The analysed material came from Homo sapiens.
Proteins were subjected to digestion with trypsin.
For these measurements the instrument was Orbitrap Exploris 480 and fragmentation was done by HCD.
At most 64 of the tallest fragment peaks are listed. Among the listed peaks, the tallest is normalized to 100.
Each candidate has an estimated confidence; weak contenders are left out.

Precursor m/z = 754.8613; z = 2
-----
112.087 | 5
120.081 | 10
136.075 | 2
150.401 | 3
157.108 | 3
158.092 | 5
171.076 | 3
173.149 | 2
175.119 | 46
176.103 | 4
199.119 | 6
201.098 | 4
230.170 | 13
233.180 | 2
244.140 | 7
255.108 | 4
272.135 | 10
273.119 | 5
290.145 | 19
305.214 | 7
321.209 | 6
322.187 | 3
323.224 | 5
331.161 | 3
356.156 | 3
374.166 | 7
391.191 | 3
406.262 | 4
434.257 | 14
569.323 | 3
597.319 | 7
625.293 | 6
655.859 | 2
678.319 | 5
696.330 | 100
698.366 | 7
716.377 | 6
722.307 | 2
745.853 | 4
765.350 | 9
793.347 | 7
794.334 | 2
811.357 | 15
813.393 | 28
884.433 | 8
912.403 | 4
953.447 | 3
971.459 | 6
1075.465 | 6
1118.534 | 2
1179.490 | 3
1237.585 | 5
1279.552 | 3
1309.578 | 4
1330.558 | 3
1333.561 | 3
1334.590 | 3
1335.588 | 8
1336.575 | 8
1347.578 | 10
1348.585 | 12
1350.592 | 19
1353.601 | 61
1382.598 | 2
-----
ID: [TMTpro]-EYTDASFTN[Deamidated]R
Conf.: 0.99
Chemical formula: C59[13C]7H98N14[15N]2O24
Precursor mass error: -2.3 ppm
Bond coverage: 9 of 9
Fragment matches: 112.087 imm. R-NH3, 120.081 imm. F, 136.075 imm. Y, 157.108 y1-H2O, 158.092 y1-NH3, 175.119 y1, 272.135 y2-H2O, 273.119 y2-NH3, 290.145 y2, 305.214 cleaved tag, 374.166 y3-NH3, 391.191 y3, 406.262 a1, 434.257 b1, 569.323 a2, 597.319 b2, 625.293 y5, 678.319 y6-H2O, 696.330 y6, 698.366 b3, 745.853 p-H2O++, 793.347 y7-H2O, 794.334 y7-NH3, 811.357 y7, 813.393 b4, 884.433 b5, 912.403 y8, 953.447 b6-H2O, 971.459 b6, 1075.465 y9, 1118.534 b7